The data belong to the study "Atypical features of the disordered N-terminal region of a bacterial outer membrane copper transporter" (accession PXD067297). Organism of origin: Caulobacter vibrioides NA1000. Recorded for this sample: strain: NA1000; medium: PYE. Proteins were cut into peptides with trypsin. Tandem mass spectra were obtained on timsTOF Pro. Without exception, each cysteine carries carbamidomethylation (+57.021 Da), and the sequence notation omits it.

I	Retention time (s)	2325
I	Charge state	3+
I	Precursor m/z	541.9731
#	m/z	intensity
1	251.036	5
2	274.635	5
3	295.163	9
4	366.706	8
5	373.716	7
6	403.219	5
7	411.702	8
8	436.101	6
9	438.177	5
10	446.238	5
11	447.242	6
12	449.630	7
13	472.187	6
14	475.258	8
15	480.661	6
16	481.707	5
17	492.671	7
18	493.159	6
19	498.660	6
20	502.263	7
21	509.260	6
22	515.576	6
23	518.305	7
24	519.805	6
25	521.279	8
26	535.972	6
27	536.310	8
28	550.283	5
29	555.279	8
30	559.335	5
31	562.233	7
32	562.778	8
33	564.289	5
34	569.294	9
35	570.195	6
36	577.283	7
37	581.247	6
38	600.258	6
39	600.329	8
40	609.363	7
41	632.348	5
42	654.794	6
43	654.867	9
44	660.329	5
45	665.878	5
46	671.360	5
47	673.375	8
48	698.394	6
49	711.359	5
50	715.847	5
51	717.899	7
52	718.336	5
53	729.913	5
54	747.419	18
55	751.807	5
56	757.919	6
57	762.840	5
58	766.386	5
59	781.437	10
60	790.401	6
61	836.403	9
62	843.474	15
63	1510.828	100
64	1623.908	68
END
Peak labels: 1510.828: y13, 1623.908: parent, 843.474: y7, 781.437: b7, 569.294: b5, 536.310: parent-H2O³⁺ 13C, 555.279: internal PDDKV, 373.716: y6²⁺, 609.363: y5, 519.805: y9-NH3²⁺, 535.972: parent-H2O³⁺, 698.394: y12-H2O²⁺, 665.878: b12²⁺
Putative peptide: LPDDKVIPHLTTFK - 90%
Mods: none
Chemical formula: C76H122N18O21
Calculated monoisotopic mass: 1622.9032 Da
Precursor error: -3.5 ppm
Share of listed intensity explained: 44%
Taxon: Caulobacter vibrioides
Measured neutral mass: 1622.897 Da